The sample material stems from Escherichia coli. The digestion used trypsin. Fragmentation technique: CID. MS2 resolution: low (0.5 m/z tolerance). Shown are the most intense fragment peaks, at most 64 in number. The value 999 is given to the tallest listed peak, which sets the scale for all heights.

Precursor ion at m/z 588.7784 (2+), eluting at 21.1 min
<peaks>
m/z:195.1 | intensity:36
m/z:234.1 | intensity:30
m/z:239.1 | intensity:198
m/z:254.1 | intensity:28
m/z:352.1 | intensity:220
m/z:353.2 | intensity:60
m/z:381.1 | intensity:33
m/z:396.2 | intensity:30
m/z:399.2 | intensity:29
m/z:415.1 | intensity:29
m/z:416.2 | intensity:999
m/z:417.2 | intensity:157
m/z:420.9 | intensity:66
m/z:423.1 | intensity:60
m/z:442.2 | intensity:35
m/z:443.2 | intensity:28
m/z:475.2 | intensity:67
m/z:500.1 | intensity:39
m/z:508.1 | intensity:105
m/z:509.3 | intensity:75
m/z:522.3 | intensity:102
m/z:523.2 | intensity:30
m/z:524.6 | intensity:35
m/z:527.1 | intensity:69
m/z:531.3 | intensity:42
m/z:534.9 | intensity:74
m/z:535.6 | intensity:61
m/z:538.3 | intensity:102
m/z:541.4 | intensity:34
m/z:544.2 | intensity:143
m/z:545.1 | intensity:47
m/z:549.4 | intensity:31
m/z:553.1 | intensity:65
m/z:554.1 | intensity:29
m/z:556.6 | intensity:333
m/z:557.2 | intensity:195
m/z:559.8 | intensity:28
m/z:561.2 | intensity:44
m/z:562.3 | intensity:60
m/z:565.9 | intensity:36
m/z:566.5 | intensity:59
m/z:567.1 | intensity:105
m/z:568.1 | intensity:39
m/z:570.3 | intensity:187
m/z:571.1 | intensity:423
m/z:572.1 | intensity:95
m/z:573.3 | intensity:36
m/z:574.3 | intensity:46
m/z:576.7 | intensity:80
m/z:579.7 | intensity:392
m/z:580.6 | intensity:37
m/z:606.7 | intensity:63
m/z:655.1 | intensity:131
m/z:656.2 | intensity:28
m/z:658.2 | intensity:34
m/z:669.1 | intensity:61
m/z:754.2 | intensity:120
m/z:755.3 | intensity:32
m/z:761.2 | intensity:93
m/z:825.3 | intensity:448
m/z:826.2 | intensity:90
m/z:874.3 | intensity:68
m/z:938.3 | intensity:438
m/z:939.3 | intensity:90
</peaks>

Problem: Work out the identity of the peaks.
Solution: 508.1 is y_4, 655.1 is y_5, 754.2 is y_6, 825.3 is y_7, 938.3 is y_8, 538.3 is y_9^2, 239.1 is b_2, 352.1 is b_3, 423.1 is b_4, 522.3 is b_5, 669.1 is b_6, 579.7 is precursor-18^2, 353.2 is b_3+i, 523.2 is b_5+i, 656.2 is y_5+i, 755.3 is y_6+i, 826.2 is y_7+i, 939.3 is y_8+i

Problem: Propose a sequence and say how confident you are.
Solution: {"THIAVM(ox)GM(ox)ER": "very high"}

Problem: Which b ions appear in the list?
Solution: b2, b3, b4, b5 and b6.

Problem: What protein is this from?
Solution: Uncharacterized electron transport protein YkgF (ykgF, P77536), residues 234 to 243.